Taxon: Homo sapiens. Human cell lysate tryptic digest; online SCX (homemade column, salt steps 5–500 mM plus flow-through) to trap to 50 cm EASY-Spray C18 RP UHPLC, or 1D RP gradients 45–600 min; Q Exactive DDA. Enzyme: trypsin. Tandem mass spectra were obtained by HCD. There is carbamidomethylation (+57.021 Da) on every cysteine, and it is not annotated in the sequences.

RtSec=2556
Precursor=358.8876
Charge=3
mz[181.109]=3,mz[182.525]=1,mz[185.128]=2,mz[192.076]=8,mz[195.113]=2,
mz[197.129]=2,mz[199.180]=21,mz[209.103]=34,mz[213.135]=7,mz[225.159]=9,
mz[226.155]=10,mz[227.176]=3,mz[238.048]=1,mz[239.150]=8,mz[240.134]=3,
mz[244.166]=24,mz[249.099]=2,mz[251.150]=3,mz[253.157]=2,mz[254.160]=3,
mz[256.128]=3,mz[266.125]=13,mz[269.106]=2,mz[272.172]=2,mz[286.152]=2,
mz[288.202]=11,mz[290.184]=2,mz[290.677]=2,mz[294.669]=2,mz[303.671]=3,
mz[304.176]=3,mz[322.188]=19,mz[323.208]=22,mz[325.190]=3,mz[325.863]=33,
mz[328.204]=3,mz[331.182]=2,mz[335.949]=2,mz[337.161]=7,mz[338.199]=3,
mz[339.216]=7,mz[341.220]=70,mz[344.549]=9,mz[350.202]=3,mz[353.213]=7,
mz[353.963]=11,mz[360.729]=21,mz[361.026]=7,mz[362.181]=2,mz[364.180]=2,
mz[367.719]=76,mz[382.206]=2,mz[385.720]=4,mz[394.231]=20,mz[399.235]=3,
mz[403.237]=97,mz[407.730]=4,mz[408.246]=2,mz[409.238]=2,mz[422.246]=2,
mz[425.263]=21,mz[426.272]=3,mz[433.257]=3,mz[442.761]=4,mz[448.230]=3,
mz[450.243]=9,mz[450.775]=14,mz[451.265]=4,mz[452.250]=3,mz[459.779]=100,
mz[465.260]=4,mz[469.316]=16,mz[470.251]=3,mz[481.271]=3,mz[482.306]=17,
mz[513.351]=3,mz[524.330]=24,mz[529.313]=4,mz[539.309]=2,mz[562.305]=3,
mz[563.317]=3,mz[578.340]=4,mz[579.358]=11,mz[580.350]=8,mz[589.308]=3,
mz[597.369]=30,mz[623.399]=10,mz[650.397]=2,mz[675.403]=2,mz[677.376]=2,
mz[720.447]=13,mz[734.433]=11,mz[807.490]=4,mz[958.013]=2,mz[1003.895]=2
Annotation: y2 +PK (244.166); y4 +KP (469.316); y5 +Q (597.369); y7 2+ +AH (403.237); y8 2+ +L (459.779); b3 +[+43.0058]-LLA (341.220); b5 2+ +HQ (303.671); b6 +K (734.433); b6 2+ (367.719); y2-H2O (226.155); y5-NH3 (580.350); y5-NH3 2+ (290.677); y8-NH3 2+ (451.265); b3-H2O (323.208); b5-NH3 (589.308); b5-H2O 2+ (294.669); b7-NH3 2+ (407.730); parent-NH3 3+ (353.213); AH-CO internal (181.109); LA internal (185.128); PP internal (195.113); AH internal (209.103); HQ internal (266.125); LAH internal (322.188); AHQ internal (337.161); LAHQ internal (450.243); AHQK internal (465.260)
Leading candidate: [+43.0058]-LLAHQKPPK (confidence 0.99)
Formula: C49H83N15O12
Precursor mass error: +6.0 ppm
Share of listed intensity explained: 59%
Protein: ATP-dependent 6-phosphofructokinase, liver type (PFKL, P17858)
Location: 387-395
Measured neutral mass: 1073.641 Da